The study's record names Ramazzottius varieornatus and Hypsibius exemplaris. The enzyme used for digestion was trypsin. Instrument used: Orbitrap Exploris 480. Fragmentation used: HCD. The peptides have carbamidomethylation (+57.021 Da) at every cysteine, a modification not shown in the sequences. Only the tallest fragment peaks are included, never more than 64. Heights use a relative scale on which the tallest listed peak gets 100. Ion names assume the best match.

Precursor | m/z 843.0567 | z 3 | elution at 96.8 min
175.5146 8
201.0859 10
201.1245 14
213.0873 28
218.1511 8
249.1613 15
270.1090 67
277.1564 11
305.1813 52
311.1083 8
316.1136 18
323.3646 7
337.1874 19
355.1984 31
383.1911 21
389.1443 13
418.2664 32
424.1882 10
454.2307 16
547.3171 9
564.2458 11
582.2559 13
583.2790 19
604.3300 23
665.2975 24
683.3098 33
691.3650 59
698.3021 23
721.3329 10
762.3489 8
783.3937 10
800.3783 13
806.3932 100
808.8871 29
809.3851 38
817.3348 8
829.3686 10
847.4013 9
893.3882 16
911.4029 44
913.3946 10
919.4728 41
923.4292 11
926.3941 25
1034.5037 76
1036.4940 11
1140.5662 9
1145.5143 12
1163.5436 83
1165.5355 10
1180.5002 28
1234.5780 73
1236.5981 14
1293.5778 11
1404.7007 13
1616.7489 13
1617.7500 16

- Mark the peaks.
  [(218.1511, "y2"), (305.1813, "y3"), (418.2664, "y4"), (547.3171, "y5"), (604.3300, "y6"), (691.3650, "y7"), (806.3932, "y8"), (919.4728, "y9"), (1034.5037, "y10"), (1163.5436, "y11"), (1234.5780, "y12"), (1404.7007, "y14"), (1616.7489, "y16"), (808.8871, "y16++"), (277.1564, "b2"), (424.1882, "b3"), (582.2559, "b5"), (683.3098, "b6"), (911.4029, "b8"), (1180.5002, "b11"), (1293.5778, "b12"), (201.1245, "y2-NH3"), (1145.5143, "y11-H2O"), (800.3783, "y16-NH3++"), (564.2458, "b5-H2O"), (665.2975, "b6-H2O"), (762.3489, "b7-H2O"), (847.4013, "b8-CH4SO"), (893.3882, "b8-H2O"), (249.1613, "a2"), (201.0859, "int(AE)"), (213.0873, "int(PD)"), (270.1090, "int(PDG)"), (311.1083, "int(YM(+15.99))"), (316.1136, "int(AED)"), (383.1911, "int(PDGL)"), (454.2307, "int(PDGLA)"), (809.3851, "y16++ 13C"), (1617.7500, "y16 13C")]

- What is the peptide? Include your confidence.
  1. LYM(+15.99)SATPMPDGLAEDIDSGEISAK (99%)

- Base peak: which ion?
  m/z 806.3932 is labelled y8, which refers to the last 8 residues (DSGEISAK), charge 1+.

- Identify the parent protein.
  Tr-type G domain-containing protein (RvY_14515-1, A0A1D1VVE8, Ramazzottius varieornatus), residues 590 to 613.